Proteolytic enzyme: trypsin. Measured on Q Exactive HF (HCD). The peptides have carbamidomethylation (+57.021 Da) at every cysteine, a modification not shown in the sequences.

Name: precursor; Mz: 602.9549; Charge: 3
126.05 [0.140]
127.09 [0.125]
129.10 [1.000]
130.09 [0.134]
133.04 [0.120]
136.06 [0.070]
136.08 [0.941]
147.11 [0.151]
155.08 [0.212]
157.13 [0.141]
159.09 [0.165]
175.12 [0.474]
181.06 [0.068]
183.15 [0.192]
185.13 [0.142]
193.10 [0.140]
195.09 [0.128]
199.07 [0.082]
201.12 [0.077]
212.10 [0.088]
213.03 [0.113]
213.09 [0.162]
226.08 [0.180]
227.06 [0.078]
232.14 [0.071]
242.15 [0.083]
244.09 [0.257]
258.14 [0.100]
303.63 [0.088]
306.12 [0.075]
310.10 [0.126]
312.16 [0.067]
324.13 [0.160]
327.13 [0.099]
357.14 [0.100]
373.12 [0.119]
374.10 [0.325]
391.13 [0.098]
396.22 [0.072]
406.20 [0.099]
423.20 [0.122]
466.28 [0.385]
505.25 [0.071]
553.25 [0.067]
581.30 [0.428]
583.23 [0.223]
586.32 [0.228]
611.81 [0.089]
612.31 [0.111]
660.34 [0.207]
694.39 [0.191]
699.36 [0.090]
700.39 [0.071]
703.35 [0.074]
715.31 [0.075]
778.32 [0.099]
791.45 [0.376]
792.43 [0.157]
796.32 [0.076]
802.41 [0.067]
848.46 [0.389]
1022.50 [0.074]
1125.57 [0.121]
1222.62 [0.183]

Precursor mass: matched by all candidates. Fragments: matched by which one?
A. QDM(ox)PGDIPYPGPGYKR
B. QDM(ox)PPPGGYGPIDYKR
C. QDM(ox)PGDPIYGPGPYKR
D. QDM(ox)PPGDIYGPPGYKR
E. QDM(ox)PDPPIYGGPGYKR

B, sequence QDM(ox)PPPGGYGPIDYKR.

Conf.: firm, 99%
Fragment matches: {"immonium Y": 136.08, "y1": 175.12, "y4": 581.30, "y7": 848.46, "y3": 466.28, "y6": 791.45, "b3-17": 374.10, "b2": 244.09, "PG internal": 155.08, "y12(2+)": 660.34, "y5": 694.39, "y11": 1222.62, "b2-18": 226.08, "PG-28 internal": 127.09, "y10": 1125.57, "b3-18": 373.12, "y11(2+) iso1": 612.31, "PPPGG internal": 406.20, "b3-64": 327.13, "b8-18": 778.32, "b3": 391.13, "y11(2+)": 611.81, "PGG internal": 212.10, "b2-17": 227.06, "b8": 796.32, "y6(2+)": 396.22}